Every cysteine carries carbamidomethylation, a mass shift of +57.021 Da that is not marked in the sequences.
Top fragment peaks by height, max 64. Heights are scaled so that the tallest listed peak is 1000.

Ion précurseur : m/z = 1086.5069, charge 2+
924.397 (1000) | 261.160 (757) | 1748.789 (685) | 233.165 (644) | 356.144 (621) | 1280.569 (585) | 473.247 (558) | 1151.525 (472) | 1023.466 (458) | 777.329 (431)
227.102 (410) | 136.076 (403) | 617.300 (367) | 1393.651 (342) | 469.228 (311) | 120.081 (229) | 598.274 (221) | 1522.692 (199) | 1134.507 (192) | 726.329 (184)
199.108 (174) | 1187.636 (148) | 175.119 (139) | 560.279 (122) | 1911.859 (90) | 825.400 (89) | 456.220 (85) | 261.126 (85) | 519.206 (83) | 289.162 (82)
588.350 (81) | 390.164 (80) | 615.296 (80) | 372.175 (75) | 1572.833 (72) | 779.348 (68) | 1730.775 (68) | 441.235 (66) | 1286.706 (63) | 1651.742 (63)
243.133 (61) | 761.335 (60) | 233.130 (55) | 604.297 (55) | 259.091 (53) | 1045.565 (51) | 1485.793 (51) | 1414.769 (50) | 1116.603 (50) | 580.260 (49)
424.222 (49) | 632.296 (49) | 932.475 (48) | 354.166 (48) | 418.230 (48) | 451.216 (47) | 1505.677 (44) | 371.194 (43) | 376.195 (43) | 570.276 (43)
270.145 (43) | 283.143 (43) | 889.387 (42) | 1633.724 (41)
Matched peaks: y1 +R (175.119), y3 +GG (289.162), y4 +S (376.195), y5 +P (473.247), y6 +S (560.279), y7 +G (617.300), y8 +C (777.329), y9 +F (924.397), y10 +V (1023.466), y11 +Q (1151.525), y12 +E (1280.569), y13 +L (1393.651), y14 +E (1522.692), y15 +E (1651.742), y16 +P (1748.789), y17 +Y (1911.859), b2 +IF (261.160), b3 +Y (424.222), y5-NH3 (456.220), y11-NH3 (1134.507), y14-NH3 (1505.677), y15-H2O (1633.724), y16-H2O (1730.775), a2 (233.165), internal PE-CO (199.108), internal PE (227.102), internal YP-CO (233.130), internal EL (243.133), internal EE (259.091), internal YP (261.126), internal EEL-H2O (354.166), internal PEE (356.144), internal LEQ (371.194), internal EEL (372.175), internal YPE (390.164), internal PEEL (469.228), internal YPEE (519.206), internal PEELE (598.274), internal PEELEQ (726.329), F immonium (120.081), Y immonium (136.076)
Rank 1: IFYPEELEQVFCGSPSGGR (99%)
PTMs: only the fixed ones
Molecular formula: C97H142N24O31S
Monoisotopic mass: 2170.9994 Da
Mass error: -0.0 ppm
Intensity explained: 88%
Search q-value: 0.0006
Neutral mass: 2170.999 Da
Stretches of unproven order: I1-F2

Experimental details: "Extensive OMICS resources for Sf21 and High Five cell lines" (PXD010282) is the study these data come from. Species in the dataset: Spodoptera frugiperda and Trichoplusia ni. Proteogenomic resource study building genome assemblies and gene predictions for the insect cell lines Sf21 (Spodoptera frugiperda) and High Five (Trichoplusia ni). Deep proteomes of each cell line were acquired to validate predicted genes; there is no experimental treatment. Conditions of this sample: strain: Sf21; material: cells; extract: tryptic peptides, high pH reversed-phase prefractionated; method: MaxQuant Andromeda peak list, HCD FTMS. The protease used was trypsin. Fragments with a clear isotope pattern were recalculated as singly charged ions.